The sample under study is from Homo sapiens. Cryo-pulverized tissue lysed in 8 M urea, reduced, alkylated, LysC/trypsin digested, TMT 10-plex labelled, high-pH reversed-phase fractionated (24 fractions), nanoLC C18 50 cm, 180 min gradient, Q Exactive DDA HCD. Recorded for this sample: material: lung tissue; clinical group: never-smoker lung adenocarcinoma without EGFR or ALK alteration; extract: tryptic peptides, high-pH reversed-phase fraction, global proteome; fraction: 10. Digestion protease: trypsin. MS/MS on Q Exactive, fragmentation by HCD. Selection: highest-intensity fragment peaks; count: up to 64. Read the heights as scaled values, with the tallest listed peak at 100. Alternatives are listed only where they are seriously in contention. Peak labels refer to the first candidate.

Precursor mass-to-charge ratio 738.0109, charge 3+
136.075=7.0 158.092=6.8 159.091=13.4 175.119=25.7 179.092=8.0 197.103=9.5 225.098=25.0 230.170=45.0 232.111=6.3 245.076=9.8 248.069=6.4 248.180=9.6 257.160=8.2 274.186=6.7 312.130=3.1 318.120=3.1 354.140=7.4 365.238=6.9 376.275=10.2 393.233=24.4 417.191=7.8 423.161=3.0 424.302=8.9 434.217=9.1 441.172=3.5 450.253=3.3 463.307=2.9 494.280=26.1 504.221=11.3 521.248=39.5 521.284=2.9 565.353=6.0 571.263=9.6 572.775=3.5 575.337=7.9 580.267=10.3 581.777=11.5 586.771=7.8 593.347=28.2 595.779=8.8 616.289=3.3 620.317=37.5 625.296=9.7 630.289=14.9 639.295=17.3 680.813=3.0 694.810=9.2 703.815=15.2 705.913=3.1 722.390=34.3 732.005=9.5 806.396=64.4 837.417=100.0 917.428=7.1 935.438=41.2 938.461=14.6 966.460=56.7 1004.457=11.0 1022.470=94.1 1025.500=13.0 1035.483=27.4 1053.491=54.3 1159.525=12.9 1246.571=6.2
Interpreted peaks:
136.075,imm. Y
158.092,y(1)-NH3
159.091,imm. W
175.119,y(1)
197.103,internal SH-CO
225.098,internal SH
230.170,intact tag
245.076,internal Q[+0.9840]D
248.069,internal SC[+57.0215]
257.160,y(2)-NH3
274.186,y(2)
312.130,internal SHS
354.140,internal ESH
365.238,a(1)
393.233,b(1)
417.191,y(3)-NH3
434.217,y(3)
441.172,internal ESHS
494.280,b(2)
504.221,y(4)-NH3
521.248,y(4)
565.353,a(3)
571.263,y(9)-H2O 2+
575.337,b(3)-H2O
580.267,y(9) 2+
586.771,b(8)-H2O 2+
593.347,b(3)
595.779,b(8) 2+
620.317,y(5)
630.289,b(9)-H2O 2+
639.295,b(9) 2+
694.810,b(10)-H2O 2+
703.815,b(10) 2+
722.390,b(4)
732.005,prec-H2O 3+
806.396,y(6)
837.417,b(5)
917.428,y(7)-H2O
935.438,y(7)
938.461,a(6)
966.460,b(6)
1004.457,y(8)-H2O
1022.470,y(8)
1025.500,a(7)
1035.483,b(7)-H2O
1053.491,b(7)
1159.525,y(9)
1246.571,y(10)
Sequence: [+229.1629]-YTVQ[+0.9840]DESHSEWVSC[+57.0215]VR [secure]
Formula: C92[13C]4H143N24[15N]O33S
Monoisotopic mass: 2211.0105 Da
Error: +0.2 ppm
Cleavages seen: 15 of 15
From protein: Small ribosomal subunit protein RACK1 (RACK1, P63244)
Protein's organism: Homo sapiens
Measured neutral mass: 2211.011 Da
Order not shown by the fragments: none